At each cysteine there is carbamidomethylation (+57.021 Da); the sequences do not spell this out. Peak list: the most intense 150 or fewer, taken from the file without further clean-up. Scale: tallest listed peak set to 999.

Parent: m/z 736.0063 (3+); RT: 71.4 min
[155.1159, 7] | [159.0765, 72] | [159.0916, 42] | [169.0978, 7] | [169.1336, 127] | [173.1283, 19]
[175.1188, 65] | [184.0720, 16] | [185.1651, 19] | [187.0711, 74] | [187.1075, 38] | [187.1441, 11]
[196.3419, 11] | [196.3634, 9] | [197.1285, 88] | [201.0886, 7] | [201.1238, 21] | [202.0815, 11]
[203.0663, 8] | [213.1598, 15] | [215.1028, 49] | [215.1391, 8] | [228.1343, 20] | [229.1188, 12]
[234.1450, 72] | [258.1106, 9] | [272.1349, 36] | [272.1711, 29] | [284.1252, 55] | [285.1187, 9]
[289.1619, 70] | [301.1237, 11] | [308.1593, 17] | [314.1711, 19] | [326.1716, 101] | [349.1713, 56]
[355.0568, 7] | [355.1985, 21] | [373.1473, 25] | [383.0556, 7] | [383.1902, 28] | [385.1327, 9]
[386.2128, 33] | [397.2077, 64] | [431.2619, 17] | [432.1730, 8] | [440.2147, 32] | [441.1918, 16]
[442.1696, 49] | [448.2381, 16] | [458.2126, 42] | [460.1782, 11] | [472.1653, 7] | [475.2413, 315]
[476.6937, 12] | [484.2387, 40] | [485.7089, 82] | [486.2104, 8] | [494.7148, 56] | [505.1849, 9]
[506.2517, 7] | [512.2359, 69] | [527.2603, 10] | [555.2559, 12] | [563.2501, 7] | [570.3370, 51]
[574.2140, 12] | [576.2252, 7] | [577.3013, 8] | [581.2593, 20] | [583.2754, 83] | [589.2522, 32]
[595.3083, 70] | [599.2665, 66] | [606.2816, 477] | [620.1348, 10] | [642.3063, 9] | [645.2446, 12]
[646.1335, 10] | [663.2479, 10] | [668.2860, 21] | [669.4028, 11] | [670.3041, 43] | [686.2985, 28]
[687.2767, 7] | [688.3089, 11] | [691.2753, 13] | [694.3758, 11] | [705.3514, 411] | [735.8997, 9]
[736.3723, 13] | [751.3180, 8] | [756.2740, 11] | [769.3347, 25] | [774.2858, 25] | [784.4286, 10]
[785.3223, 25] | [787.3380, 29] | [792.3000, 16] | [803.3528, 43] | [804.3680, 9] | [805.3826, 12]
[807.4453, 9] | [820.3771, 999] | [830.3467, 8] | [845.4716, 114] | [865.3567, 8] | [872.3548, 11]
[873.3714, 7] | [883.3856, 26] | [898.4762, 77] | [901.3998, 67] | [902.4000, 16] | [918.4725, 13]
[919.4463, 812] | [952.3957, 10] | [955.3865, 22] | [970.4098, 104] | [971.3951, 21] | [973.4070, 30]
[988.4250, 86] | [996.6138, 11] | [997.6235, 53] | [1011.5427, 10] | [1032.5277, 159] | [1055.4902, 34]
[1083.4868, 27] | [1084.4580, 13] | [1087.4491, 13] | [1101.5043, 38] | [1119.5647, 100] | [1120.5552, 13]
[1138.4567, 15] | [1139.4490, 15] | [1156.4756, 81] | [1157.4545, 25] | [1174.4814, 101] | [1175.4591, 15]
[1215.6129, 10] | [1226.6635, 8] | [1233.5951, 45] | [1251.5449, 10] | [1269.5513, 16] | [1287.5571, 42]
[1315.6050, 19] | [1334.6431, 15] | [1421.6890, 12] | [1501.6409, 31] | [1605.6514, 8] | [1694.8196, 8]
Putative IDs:
1) GEPVEASDSTNSLVDVMWNR, 99%
Calculated monoisotopic mass: 2205.0008 Da
Share of listed intensity explained: 72%
Protein: Pyrroloquinoline quinone-dependent pyranose dehydrogenase beta-propeller domain-containing protein (SMACR_00649, A0A8S8ZSQ1)
Residues: 419-438
Organism: Sordaria macrospora
Fragment assignments: 159.0765 -> a2 | 159.0916 -> Imm-W | 169.1336 -> internal PV-CO | 173.1283 -> internal SL-CO | 175.1188 -> y1 | 184.0720 -> internal NS-H2O | 185.1651 -> internal LV-CO | 187.0711 -> b2 | 187.1075 -> internal VD-CO | 197.1285 -> internal PV | 201.0886 -> internal EA | 201.1238 -> internal SL | 202.0815 -> internal NS | 203.0663 -> internal SD | 213.1598 -> internal LV | 215.1028 -> internal VD | 229.1188 -> internal VE | 272.1349 -> y2-NH3 | 284.1252 -> b3 | 289.1619 -> y2 | 308.1593 -> internal EPV-H2O | 314.1711 -> internal VDV | 326.1716 -> internal EPV | 355.1985 -> a4 | 383.1902 -> b4 | 397.2077 -> internal PVEA | 432.1730 -> internal MWN | 458.2126 -> y3-NH3 | 475.2413 -> y3 | 484.2387 -> a5 | 512.2359 -> b5 | 583.2754 -> b6 | 589.2522 -> y4-NH3 | 599.2665 -> internal PVEASD | 606.2816 -> y4 | 642.3063 -> a7 | 670.3041 -> b7 | 705.3514 -> y5 | 785.3223 -> b8 | 803.3528 -> y6-NH3 | 820.3771 -> y6 | 872.3548 -> b9 | 919.4463 -> y7 | 955.3865 -> b10-H2O | 973.4070 -> b10 | 1032.5277 -> y8 | 1087.4491 -> b11 | 1119.5647 -> y9 | 1156.4756 -> b12-H2O | 1157.4545 -> b12-NH3 | 1174.4814 -> b12 | 1215.6129 -> y10-H2O | 1233.5951 -> y10 | 1269.5513 -> b13-H2O | 1287.5571 -> b13 | 1334.6431 -> y11 | 1421.6890 -> y12 | 1501.6409 -> b15

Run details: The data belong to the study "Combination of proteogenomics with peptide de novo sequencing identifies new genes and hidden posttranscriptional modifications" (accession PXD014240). The material is from Sordaria macrospora. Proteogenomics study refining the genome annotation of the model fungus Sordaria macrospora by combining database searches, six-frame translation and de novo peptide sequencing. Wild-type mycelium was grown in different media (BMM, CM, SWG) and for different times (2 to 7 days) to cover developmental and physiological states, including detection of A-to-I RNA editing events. Conditions of this sample: strain: R19027 (wild type); genotype: wild type; genome: PRJNA391581; material: mycelium; time: 7 days; medium: BMM liquid medium; method: trypsin digestion, pH 8. The protein sample was treated with trypsin for digestion.